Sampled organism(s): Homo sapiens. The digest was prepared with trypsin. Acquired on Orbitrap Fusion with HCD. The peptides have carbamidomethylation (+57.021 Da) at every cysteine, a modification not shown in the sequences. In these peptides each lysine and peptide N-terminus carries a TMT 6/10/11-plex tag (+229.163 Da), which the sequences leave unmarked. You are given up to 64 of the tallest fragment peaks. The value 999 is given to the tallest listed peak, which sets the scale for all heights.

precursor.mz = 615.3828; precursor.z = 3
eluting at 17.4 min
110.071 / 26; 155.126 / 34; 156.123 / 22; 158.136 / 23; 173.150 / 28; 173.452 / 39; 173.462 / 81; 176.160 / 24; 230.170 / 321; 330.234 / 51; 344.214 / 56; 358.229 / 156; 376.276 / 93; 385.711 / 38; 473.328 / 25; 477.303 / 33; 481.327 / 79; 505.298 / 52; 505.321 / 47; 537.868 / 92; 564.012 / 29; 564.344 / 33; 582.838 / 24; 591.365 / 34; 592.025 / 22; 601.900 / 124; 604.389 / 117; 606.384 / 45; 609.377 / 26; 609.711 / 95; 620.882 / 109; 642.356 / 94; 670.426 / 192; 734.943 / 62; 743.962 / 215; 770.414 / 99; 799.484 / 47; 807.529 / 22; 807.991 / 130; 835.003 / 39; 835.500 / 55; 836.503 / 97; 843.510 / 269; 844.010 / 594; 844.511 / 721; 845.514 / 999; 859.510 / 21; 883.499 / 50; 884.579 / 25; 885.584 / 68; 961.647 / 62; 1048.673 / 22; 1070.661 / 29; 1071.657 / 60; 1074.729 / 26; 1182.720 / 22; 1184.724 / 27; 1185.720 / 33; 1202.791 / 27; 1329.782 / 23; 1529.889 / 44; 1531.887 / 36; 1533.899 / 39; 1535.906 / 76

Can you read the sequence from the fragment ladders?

The precursor's neutral mass is 1843.127 Da, given m/z 615.3828 and charge 3+.

Series: y; read from: C-terminus; start: water plus a proton (19.018):
y1 376.276: +357.258 = K(+229.16)
y2 505.321: +129.045 = E
y3 604.389: +99.068 = V
y4 961.647: +357.258 = K(+229.16)
y5 1074.729: +113.082 = L/I
y6 1202.791: +128.062 = Q
Final y -> MH+: 641.34 = residues left unassigned

b ions in order from the N-terminus, measured from a proton (1.007):
b1 358.229: +357.222 = Q with the terminal +229.16
b2 505.298: +147.069 = F
b3 642.356: +137.058 = H
b4 770.414: +128.058 = Q
b5 883.499: +113.085 = L/I

Record: peptide QFHQIKVEK, matched; mass 1843.129 Da, calculated. These steps cannot tell L from I.

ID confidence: 99%
Explained peaks:
mz,ion
110.071,imm H
230.170,cleaved tag
330.234,a1
358.229,b1
376.276,y1
385.711,b4^2+
477.303,a2
481.327,y4^2+
505.298,b2
505.321,y2
537.868,y5^2+
601.900,y6^2+
604.389,y3
609.377,parent-18^3+
609.711,parent-17^3+
620.882,b6^2+
642.356,b3
734.943,b8^2+
743.962,y8^2+
770.414,b4
883.499,b5
961.647,y4
1074.729,y5
1202.791,y6